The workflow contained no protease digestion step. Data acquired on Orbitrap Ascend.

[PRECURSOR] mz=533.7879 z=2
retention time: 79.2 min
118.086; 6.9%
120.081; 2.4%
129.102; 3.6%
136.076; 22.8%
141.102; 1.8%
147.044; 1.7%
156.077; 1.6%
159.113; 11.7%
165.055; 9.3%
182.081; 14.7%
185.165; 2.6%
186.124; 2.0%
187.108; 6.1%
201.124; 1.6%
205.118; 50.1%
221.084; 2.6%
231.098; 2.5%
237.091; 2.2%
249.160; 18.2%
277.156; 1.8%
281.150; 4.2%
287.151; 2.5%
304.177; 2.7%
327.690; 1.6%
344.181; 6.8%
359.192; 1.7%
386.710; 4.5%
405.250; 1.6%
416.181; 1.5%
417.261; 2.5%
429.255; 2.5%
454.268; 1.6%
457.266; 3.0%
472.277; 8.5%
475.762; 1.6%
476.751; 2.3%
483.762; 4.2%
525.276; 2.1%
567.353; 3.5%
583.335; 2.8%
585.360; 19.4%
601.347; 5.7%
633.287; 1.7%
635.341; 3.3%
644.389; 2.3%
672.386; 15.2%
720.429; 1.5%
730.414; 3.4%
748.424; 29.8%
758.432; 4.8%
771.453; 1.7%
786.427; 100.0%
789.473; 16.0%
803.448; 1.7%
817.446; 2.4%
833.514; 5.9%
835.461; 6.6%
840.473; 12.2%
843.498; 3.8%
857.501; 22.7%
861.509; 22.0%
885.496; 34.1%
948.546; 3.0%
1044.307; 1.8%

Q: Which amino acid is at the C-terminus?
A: Tyrosine, written Y.

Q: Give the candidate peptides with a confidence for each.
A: FRLPSANVY, probability 99%

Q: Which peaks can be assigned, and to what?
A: 120.08 [imm F] | 136.08 [imm Y] | 182.08 [y1] | 281.15 [y2] | 287.15 [b2-17] | 304.18 [b2] | 327.69 [b6-18^2] | 417.26 [b3] | 525.28 [precursor-17^2] | 583.34 [b5-18] | 601.35 [b5] | 633.29 [y6-17] | 644.39 [a6] | 672.39 [b6] | 758.43 [a7] | 786.43 [b7] | 857.50 [a8] | 885.50 [b8]

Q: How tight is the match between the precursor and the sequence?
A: Taking 533.7876 as the calculated m/z, the error equals +0.5 ppm.

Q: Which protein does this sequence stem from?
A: Probable maltase-glucoamylase 2 (MGAM2, Q2M2H8), residues 211 to 219.